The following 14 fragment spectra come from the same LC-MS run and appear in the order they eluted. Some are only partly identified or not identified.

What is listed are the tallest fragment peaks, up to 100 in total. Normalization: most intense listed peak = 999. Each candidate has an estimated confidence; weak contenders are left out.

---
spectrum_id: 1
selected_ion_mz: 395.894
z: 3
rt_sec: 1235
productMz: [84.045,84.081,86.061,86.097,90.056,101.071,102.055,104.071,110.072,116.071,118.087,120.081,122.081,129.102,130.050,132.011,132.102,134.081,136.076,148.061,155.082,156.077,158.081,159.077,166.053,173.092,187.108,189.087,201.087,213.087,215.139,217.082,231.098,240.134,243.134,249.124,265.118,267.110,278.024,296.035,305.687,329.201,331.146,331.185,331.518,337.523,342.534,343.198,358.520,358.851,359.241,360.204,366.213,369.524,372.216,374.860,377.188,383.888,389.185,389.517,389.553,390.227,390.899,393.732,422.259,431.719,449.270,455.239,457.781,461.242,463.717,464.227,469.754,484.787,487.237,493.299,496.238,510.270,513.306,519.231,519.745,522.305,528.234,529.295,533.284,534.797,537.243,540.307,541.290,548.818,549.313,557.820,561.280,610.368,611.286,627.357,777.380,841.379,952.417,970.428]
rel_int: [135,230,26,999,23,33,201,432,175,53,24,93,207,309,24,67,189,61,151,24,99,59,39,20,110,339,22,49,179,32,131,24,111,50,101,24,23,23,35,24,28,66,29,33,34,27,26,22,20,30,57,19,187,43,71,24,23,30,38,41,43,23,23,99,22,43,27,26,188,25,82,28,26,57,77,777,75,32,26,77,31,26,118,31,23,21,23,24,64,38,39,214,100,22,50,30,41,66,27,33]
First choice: AEAKARAEIRA (0.98)
Peak identities: imm. E-H2O (84.045), imm. K-NH3 (84.081), imm. L/I (86.097), y1 (90.056), imm. E (102.055), a2 (173.092), b2 (201.087), y9 3+ (329.201), y3 (359.241), y10 3+ (372.216), y7 2+ (393.732), y8-NH3 2+ (449.270), y8 2+ (457.781), y9-NH3 2+ (484.787), y9 2+ (493.299), b10-NH3 2+ (540.307), b10 2+ (548.818), y10-NH3 2+ (549.313), y10 2+ (557.820), b6 (627.357)

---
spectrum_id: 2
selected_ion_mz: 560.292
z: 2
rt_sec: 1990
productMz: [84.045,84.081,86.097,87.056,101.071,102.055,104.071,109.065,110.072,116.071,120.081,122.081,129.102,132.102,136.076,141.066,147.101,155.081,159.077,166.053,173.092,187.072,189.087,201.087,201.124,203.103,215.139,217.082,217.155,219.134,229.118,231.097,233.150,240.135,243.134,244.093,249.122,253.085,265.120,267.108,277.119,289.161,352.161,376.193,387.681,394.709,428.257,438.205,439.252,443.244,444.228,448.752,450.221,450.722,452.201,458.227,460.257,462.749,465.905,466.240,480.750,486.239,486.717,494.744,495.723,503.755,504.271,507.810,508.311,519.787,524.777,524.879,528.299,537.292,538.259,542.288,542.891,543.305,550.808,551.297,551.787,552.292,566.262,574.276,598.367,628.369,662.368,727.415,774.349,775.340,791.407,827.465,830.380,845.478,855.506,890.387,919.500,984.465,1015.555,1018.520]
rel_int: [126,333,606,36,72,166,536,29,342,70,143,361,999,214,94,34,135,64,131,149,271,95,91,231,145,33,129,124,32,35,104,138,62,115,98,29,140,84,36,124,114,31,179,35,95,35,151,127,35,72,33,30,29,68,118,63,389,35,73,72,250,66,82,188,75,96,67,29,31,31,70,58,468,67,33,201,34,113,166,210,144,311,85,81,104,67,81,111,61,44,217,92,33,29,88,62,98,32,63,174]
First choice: AEKEM[Oxidation]RNLI (0.85)
Peak identities: imm. E-H2O (84.045), imm. K-NH3 (84.081), imm. L/I (86.097), imm. N (87.056), imm. E (102.055), y1 (132.102), a2 (173.092), b2 (201.087), y7-CH4SO 2+ (428.257), b7 2+ (438.205), b4 (458.227), y7 2+ (460.257), b8-NH3 2+ (486.239), b8 2+ (494.744), y8 2+ (524.777), p-CH4SO 2+ (528.299), p-H2O 2+ (551.297), p-NH3 2+ (551.787), y5-CH4SO (598.367), y5 (662.368), y6-CH4SO (727.415), y6 (791.407), y7-CH4SO (855.506), y7 (919.500)

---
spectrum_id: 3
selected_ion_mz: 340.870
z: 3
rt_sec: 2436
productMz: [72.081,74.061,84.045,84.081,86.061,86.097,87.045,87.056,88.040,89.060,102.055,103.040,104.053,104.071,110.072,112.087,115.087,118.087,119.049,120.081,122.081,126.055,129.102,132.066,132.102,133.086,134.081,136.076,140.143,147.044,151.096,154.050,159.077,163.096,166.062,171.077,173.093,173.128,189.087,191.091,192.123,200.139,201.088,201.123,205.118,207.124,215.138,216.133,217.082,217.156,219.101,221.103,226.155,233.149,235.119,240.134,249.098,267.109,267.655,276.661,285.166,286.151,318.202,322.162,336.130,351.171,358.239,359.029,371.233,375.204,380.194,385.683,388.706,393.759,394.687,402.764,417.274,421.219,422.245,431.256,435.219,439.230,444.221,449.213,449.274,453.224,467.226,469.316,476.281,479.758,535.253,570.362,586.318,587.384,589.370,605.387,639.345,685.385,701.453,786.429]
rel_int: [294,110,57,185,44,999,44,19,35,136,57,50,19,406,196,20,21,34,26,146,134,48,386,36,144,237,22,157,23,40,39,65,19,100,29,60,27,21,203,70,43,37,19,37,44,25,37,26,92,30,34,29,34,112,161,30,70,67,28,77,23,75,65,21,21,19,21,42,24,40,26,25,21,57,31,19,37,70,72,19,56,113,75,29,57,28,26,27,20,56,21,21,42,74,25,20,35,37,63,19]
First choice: unknown

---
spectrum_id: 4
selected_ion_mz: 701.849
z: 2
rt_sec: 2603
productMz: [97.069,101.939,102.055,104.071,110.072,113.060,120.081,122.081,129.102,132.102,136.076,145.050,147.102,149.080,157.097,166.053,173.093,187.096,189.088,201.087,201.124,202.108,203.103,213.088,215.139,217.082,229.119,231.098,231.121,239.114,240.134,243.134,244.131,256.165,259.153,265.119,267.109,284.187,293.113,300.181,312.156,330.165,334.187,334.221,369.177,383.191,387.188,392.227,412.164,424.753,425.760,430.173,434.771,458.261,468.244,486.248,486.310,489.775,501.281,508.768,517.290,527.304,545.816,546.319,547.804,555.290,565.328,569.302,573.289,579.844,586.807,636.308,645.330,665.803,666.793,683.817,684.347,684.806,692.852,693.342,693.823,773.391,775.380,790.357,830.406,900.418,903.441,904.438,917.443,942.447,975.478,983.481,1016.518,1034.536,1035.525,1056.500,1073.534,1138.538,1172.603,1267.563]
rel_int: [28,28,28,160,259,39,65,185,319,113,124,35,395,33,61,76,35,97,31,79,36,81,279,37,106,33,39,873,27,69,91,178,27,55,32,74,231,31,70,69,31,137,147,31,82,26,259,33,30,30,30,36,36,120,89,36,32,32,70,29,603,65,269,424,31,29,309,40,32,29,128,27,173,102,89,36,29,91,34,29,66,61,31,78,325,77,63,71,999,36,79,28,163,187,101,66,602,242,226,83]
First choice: TEVGVSGQGRDNAL (0.99)
Peak identities: imm. E (102.055), int(VG-CO) (129.102), y1 (132.102), int(VG) (157.097), int(EV-CO) (201.124), a2 (203.103), b2-H2O (213.088), int(EV) (229.119), b2 (231.098), int(GVS) (244.131), int(VGV) (256.165), b3-H2O (312.156), b3 (330.165), b4-H2O (369.177), b4 (387.188), b5-H2O (468.244), b6 (573.289), y12 2+ (586.807), b13 2+ (636.308), y6 (645.330), p-H2O 2+ (692.852), p-NH3 2+ (693.342), y7 (773.391), y8 (830.406), y9-NH3 (900.418), y9 (917.443), y10 (1016.518), y11-NH3 (1056.500), y11 (1073.534), y12 (1172.603)

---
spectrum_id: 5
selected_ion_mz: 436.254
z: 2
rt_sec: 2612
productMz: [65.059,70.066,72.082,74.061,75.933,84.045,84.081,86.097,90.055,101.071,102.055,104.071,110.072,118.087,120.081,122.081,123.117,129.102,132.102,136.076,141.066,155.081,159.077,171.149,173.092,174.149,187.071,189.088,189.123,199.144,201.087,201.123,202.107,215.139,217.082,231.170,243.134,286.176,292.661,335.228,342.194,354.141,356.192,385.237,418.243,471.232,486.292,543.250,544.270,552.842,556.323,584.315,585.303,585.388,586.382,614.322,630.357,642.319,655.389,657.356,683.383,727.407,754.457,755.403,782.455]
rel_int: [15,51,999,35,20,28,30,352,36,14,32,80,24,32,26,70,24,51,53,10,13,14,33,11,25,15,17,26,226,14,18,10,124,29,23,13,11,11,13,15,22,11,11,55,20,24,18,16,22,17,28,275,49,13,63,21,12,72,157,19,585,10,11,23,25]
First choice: none found

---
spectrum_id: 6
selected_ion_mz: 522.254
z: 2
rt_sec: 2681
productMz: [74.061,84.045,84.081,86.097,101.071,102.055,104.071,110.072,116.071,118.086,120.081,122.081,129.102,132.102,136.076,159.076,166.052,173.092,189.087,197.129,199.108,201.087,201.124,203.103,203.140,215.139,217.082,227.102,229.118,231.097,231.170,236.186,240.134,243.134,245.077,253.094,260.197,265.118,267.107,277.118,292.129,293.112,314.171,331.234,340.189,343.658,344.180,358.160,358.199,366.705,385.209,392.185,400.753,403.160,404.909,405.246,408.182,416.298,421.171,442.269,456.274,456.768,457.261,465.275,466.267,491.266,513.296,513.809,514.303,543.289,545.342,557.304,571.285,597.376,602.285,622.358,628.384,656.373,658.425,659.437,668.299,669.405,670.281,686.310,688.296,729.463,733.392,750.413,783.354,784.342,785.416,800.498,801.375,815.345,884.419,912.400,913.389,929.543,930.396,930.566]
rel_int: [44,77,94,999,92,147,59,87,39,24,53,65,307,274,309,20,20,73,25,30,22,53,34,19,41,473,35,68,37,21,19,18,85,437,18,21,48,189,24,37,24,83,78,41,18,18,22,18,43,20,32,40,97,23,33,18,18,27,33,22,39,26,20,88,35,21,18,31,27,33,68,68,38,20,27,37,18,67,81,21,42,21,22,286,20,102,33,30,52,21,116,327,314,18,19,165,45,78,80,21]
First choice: LEDEGRPDL (0.55)
Peak identities: imm. E-H2O (84.045), imm. L/I (86.097), imm. E (102.055), y1 (132.102), a2 (215.139), y2-H2O (229.118), b2 (243.134), y3 (344.180), b3 (358.160), y7-H2O 2+ (392.185), y5 (557.304), y7-H2O (783.354), y7-NH3 (784.342), y7 (801.375), b8 (912.400), y8-NH3 (913.389)
Probable second peptide in the scan: YEQYQKAL (2+), giving y2 (203.140), b2 (293.112), y3 (331.234), b3 (421.171), y5 (622.358), y6 (750.413)

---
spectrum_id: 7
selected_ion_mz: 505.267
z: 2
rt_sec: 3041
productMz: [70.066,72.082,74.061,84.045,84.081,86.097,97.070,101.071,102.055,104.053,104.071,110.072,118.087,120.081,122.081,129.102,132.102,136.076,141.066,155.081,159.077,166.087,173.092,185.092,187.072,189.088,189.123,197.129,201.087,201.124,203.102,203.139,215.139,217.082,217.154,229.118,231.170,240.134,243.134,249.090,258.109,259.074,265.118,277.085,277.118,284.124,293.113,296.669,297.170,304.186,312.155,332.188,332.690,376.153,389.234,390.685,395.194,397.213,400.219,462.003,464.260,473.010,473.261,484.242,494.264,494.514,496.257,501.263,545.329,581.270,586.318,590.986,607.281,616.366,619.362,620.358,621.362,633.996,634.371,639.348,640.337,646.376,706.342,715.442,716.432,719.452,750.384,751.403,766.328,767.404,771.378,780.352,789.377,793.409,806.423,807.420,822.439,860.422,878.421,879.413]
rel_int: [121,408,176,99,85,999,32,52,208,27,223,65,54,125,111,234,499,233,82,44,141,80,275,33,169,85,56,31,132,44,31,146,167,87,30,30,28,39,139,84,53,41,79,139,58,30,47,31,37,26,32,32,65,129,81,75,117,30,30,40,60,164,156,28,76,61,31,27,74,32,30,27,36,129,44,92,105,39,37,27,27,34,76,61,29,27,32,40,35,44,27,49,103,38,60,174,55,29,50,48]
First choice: LEQELAHAV (0.60)
Peak identities: imm. V (72.082), imm. E-H2O (84.045), imm. L/I (86.097), imm. Q (101.071), imm. E (102.055), imm. H (110.072), y1 (118.087), y2 (189.123), a2 (215.139), b2 (243.134), p-H2O 2+ (496.257), y6 (639.348), y7-NH3 (750.384), y7 (767.404), y8-NH3 (879.413)

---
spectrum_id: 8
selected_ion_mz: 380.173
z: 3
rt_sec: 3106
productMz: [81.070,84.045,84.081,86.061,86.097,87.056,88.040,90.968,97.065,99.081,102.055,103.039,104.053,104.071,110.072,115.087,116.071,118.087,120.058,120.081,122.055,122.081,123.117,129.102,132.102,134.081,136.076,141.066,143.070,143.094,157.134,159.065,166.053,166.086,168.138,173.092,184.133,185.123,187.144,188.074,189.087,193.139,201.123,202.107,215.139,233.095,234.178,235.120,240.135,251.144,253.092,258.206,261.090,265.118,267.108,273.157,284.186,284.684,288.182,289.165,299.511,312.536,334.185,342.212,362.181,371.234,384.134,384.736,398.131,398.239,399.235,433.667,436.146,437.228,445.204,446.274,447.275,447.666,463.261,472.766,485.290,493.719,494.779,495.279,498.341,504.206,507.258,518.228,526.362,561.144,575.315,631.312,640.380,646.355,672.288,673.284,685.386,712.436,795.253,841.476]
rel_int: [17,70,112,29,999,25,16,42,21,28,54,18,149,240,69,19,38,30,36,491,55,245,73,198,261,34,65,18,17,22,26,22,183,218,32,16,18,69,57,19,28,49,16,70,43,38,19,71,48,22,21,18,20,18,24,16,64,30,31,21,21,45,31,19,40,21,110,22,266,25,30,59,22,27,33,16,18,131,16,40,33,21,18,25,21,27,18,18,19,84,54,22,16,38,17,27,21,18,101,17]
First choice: none found

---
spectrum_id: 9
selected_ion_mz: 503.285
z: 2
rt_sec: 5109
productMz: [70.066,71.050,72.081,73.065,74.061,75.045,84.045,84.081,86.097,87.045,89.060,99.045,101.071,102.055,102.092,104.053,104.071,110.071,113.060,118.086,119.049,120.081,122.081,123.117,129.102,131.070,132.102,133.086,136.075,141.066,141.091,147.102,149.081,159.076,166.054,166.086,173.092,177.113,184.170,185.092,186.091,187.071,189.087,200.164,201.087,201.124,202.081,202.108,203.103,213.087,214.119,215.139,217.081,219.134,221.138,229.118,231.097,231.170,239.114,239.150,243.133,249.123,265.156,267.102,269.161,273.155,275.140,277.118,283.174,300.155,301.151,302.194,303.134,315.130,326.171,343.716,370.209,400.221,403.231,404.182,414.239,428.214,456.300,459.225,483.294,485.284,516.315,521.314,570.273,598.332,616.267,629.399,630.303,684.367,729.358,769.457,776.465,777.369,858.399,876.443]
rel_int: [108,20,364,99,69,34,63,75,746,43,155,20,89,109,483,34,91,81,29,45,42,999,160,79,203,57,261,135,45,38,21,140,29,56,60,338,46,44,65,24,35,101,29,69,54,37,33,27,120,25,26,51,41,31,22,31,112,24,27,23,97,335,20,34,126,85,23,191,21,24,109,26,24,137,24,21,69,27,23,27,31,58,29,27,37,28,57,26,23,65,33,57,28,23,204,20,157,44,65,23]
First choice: not identified

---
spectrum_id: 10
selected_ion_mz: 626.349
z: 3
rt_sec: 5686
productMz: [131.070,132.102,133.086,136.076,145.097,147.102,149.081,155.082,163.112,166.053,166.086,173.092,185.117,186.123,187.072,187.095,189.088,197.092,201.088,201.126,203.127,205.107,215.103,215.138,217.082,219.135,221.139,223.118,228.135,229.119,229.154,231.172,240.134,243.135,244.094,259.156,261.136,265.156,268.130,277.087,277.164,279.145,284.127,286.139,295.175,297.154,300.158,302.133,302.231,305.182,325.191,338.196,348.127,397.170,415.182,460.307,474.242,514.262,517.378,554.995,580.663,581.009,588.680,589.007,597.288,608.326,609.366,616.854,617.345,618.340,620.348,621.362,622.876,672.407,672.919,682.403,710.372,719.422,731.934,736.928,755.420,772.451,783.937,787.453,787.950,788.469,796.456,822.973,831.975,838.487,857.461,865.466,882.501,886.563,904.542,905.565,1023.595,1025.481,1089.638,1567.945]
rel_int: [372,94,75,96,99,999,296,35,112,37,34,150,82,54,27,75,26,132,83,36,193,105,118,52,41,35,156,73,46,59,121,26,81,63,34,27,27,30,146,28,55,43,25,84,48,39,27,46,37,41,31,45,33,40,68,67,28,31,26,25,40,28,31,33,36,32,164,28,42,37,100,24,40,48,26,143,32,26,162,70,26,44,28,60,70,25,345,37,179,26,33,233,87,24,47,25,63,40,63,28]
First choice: [Acetyl]-ATAEVLNIGKKLYEGKT (0.99)
Peak identities: imm. Y (136.076), b2-H2O (197.092), b2 (215.103), b3-H2O (268.130), int(TAE-H2O) (284.127), b3 (286.139), int(TAE) (302.133), y3 (305.182), b4-H2O (397.170), b4 (415.182), y5 (597.288), y11-H2O 2+ (616.854), y11-NH3 2+ (617.345), p-H2O 3+ (620.348), y12 2+ (682.403), y6 (710.372), y13 2+ (731.934), y14-H2O 2+ (787.453), y14-NH3 2+ (787.950), y14 2+ (796.456), y15-H2O 2+ (822.973), y15 2+ (831.975), y16 2+ (882.501)

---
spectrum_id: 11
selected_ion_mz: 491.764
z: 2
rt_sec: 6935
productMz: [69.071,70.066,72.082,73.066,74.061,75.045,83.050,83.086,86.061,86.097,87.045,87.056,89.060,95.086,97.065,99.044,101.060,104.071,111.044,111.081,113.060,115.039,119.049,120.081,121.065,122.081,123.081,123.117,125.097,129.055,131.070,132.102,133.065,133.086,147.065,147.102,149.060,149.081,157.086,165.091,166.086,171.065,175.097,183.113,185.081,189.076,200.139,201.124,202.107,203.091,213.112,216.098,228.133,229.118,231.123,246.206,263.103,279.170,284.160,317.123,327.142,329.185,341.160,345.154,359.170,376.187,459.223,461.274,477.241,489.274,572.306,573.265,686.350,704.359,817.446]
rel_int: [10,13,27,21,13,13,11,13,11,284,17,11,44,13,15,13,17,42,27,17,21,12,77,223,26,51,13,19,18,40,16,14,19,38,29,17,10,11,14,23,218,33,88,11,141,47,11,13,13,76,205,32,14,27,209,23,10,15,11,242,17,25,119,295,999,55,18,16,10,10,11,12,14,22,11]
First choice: LDFITNIF (0.85)
Peak identities: imm. T (74.061), imm. L/I (86.097), imm. N (87.056), imm. F (120.081), y1 (166.086), a2 (201.124), b2 (229.118), y2 (279.170), int(ITN) (329.185), b3 (376.187), a4 (461.274), b4 (489.274), b5-H2O (572.306), b6-H2O (686.350), b6 (704.359), b7 (817.446)

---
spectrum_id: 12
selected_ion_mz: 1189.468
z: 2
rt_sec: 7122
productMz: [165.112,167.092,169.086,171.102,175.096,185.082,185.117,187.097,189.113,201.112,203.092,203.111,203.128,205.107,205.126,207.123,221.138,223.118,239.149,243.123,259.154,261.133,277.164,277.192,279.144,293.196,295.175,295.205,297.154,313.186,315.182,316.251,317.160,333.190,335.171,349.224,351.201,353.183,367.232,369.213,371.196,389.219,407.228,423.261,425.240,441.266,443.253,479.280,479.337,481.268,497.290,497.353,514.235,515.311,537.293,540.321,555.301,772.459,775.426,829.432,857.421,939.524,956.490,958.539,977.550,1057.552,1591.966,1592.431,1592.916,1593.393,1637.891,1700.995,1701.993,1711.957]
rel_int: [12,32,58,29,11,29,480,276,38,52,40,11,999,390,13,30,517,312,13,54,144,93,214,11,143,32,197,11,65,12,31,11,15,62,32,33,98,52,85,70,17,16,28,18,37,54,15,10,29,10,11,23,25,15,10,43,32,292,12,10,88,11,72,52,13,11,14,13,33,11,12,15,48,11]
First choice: no peptide assigned

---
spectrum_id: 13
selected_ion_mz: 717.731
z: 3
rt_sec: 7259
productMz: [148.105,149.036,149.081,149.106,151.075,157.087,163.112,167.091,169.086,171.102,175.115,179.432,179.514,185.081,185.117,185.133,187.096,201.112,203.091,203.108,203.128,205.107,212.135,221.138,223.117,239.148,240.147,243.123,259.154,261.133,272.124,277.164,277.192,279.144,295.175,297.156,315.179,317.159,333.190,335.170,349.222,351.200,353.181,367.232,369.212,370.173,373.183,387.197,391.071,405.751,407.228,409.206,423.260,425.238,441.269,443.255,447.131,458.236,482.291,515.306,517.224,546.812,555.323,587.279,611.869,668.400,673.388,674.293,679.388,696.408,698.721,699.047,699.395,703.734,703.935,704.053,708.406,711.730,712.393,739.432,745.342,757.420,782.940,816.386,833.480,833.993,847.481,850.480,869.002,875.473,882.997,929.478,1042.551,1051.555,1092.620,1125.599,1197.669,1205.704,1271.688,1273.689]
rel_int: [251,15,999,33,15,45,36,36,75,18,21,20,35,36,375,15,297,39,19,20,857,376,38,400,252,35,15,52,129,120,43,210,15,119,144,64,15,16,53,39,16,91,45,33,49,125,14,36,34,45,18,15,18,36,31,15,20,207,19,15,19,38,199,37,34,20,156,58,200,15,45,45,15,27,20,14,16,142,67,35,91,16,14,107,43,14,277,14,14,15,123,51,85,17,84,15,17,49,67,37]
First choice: [Acetyl]-SAALLRRGLELLAASEAPRD (0.90)
Peak identities: b3 (272.124), y3-NH3 (370.173), y7 2+ (373.183), y3 (387.197), b7 2+ (405.751), y4 (458.236), b9-NH3 2+ (482.291), b10-NH3 2+ (546.812), b10 2+ (555.323), y5 (587.279), b11 2+ (611.869), b12 2+ (668.400), b13 2+ (703.935), p-H2O 3+ (711.730), b14 2+ (739.432), y7 (745.342), y8 (816.386), b16 2+ (847.481), b8-NH3 (850.480), y16-NH3 2+ (875.473), b17 2+ (882.997), y9 (929.478), y10 (1042.551), b10-NH3 (1092.620), b11-NH3 (1205.704)

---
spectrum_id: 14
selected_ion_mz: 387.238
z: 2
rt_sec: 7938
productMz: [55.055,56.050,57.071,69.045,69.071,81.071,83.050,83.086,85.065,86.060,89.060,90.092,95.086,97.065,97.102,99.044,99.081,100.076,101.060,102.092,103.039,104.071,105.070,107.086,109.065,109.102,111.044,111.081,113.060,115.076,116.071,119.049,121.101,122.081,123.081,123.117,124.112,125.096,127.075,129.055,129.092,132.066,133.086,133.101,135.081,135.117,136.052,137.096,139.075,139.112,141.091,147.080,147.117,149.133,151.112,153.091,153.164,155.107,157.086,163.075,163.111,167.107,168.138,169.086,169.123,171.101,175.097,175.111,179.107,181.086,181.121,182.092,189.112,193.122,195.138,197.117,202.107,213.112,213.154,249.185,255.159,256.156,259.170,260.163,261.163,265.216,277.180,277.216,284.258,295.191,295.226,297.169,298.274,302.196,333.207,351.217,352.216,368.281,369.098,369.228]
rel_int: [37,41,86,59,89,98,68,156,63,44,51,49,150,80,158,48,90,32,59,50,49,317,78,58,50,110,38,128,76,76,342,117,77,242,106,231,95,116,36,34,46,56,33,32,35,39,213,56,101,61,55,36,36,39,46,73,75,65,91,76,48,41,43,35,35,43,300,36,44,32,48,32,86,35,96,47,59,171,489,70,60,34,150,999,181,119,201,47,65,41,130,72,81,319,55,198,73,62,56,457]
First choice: unidentified

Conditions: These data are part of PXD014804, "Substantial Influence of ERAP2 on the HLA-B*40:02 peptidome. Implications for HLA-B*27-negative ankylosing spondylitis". The biological material was derived from Homo sapiens. The sample: strain: HMy2.C1R transfected with HLA-B*40:02; material: B lymphoblastoid cells; extract: HLA class I-bound peptides (W6/32 immunoaffinity, acid elution). Protease treatment was omitted before the peptides were measured. Instrument: Q Exactive, HCD.